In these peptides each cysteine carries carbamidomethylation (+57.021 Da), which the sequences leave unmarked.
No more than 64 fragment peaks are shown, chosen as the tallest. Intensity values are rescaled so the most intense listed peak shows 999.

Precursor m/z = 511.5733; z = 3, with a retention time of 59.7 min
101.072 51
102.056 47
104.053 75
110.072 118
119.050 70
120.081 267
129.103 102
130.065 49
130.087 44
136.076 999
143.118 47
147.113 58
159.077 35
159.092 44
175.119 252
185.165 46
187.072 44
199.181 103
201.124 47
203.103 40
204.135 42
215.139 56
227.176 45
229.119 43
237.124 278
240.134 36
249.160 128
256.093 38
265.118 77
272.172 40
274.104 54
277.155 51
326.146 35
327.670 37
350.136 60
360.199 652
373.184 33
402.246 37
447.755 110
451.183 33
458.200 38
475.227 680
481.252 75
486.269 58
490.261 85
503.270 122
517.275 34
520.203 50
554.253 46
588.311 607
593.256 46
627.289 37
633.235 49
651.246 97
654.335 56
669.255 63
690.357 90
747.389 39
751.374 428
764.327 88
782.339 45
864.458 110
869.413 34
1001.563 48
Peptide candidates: {"TYGESMLYLDGQR": 0.99}
Theoretical neutral mass: 1531.6977 Da | Mass error: +0.2 ppm | Bond coverage: 8 of 12 | Protein match: Acyl-coenzyme A thioesterase 9, mitochondrial (ACOT9, Q9Y305) | Organism: Homo sapiens
Interpreted peaks:
101.072 51 Q immonium
102.056 47 E immonium
104.053 75 M immonium
110.072 118 n/a
119.050 70 n/a
120.081 267 n/a
129.103 102 n/a
130.065 49 n/a
130.087 44 n/a
136.076 999 Y immonium
143.118 47 n/a
147.113 58 n/a
159.077 35 int. GE-CO
159.092 44 n/a
175.119 252 y1
185.165 46 n/a
187.072 44 int. GE
199.181 103 n/a
201.124 47 int. LD-CO
203.103 40 n/a
204.135 42 n/a
215.139 56 n/a
227.176 45 n/a
229.119 43 int. LD
237.124 278 a2
240.134 36 n/a
249.160 128 int. LY-CO
256.093 38 int. GES-H2O
265.118 77 b2
272.172 40 n/a
274.104 54 int. GES
277.155 51 int. LY
326.146 35 n/a
327.670 37 n/a
350.136 60 int. YGE
360.199 652 y3
373.184 33 n/a
402.246 37 n/a
447.755 110 n/a
451.183 33 b4
458.200 38 y4-NH3
475.227 680 y4
481.252 75 n/a
486.269 58 n/a
490.261 85 n/a
503.270 122 n/a
517.275 34 n/a
520.203 50 b5-H2O
554.253 46 n/a
588.311 607 y5
593.256 46 n/a
627.289 37 n/a
633.235 49 n/a
651.246 97 b6-H2O
654.335 56 n/a
669.255 63 b6
690.357 90 n/a
747.389 39 n/a
751.374 428 y6
764.327 88 b7-H2O
782.339 45 b7
864.458 110 y7
869.413 34 n/a
1001.563 48 n/a

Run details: Organism: Homo sapiens. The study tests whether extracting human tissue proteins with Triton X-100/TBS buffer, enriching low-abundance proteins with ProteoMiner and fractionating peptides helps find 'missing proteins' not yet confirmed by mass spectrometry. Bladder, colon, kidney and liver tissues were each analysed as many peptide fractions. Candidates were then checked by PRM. Conditions of this sample: material: kidney tissue; method: LC-MS/MS, Q Exactive HF. The digesting enzyme was trypsin. The fragments were produced by HCD.